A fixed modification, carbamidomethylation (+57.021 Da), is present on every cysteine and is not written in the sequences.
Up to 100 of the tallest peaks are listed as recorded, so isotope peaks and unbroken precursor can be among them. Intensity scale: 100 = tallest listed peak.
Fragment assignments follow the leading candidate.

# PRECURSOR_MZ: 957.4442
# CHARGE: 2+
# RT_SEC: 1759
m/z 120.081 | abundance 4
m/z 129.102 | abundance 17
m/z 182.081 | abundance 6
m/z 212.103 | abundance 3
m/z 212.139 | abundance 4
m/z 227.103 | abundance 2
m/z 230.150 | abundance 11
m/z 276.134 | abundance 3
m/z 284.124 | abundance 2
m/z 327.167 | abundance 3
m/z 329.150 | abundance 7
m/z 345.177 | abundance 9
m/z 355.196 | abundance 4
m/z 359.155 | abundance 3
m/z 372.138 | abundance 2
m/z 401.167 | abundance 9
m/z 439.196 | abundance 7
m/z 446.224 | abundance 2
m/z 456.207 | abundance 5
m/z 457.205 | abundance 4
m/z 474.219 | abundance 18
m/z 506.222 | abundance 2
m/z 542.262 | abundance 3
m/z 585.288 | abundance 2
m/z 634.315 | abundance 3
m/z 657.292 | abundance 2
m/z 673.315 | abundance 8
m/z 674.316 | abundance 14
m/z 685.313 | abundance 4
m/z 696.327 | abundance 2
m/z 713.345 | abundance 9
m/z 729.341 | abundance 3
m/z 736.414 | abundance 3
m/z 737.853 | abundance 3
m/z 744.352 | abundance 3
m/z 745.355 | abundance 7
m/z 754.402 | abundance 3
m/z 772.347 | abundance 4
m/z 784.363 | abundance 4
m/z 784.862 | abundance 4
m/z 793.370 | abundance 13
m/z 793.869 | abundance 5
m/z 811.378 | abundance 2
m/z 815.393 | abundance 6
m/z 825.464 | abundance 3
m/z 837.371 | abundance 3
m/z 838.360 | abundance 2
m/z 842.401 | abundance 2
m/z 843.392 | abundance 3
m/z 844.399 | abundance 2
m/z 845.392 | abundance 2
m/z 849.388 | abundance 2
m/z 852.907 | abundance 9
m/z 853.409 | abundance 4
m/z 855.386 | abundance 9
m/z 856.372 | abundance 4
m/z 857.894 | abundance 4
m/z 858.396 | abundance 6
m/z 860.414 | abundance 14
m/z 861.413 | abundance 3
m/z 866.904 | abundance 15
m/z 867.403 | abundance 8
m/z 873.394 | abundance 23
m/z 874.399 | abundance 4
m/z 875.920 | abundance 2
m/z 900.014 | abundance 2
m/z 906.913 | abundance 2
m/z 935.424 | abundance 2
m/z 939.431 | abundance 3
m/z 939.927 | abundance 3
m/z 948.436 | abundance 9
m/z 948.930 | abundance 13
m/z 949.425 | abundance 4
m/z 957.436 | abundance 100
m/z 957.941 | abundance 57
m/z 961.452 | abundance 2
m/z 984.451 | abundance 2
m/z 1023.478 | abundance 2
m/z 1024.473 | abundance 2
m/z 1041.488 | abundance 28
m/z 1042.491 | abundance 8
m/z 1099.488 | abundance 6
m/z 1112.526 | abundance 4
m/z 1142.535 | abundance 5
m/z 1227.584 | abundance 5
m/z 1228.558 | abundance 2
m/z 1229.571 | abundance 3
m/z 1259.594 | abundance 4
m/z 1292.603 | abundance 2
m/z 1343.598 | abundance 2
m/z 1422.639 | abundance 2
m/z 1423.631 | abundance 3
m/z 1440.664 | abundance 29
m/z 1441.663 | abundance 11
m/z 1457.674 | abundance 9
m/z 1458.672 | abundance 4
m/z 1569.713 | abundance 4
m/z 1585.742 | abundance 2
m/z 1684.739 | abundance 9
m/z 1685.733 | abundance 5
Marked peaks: 182.081 is y1 | 329.150 is y2 | 815.393 is y6 | 1041.488 is y8 | 1142.535 is y9 | 1229.571 is y10 | 1440.664 is y12 | 1569.713 is y13 | 1684.739 is y14 | 906.913 is y15 2+ | 230.150 is b2 | 345.177 is b3 | 474.219 is b4 | 685.313 is b6 | 772.347 is b7 | 873.394 is b8 | 1099.488 is b10 | 1227.584 is b11 | 1457.674 is b13 | 729.341 is b13 2+ | 1585.742 is b14 | 793.370 is b14 2+ | 866.904 is b15 2+ | 439.196 is y3-H2O | 1023.478 is y8-H2O | 1423.631 is y12-NH3 | 212.139 is b2-H2O | 327.167 is b3-H2O | 456.207 is b4-H2O | 855.386 is b8-H2O | 856.372 is b8-NH3 | 784.363 is b14-H2O 2+ | 784.862 is b14-NH3 2+ | 857.894 is b15-H2O 2+ | 858.396 is b15-NH3 2+ | 446.224 is a4 | 744.352 is a7 | 948.436 is prec-H2O 2+ | 948.930 is prec-NH3 2+ | 957.436 is prec 2+ | 212.103 is int PN | 227.103 is int EP | 276.134 is int QF | 355.196 is int PEK | 359.155 is int TEQ | 506.222 is int TEQF | 585.288 is int PEKTE | 713.345 is int PEKTEQ | 120.081 is Imm-F | 793.869 is b14 2+ 13C | 867.403 is b15 2+ 13C | 874.399 is b8 13C | 949.425 is prec-NH3 2+ 13C | 957.941 is prec 2+ 13C | 1024.473 is y8-H2O 13C | 1042.491 is y8 13C | 1441.663 is y12 13C | 1458.672 is b13 13C | 1685.733 is y14 13C
Putative IDs:
1. TKDEPNSTPEKTEQFY, 0.99
Modifications: none
Theoretical neutral mass: 1912.8691 Da
Precursor mass error: +2.5 ppm
Intensity explained: 76%
Bond coverage: 12 of 15
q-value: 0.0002
Organism: Homo sapiens
Neutral mass: 1912.874 Da
Residues the ladder does not order: P5-N6, P9-E10, T12-E13

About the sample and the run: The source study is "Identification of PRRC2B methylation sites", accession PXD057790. Sample organism: Homo sapiens. The sample: strain: HEK 293T; extract: chymotrypsin digest. Digestion of the proteins employed chymotrypsin. Run on Q Exactive, fragmented with HCD.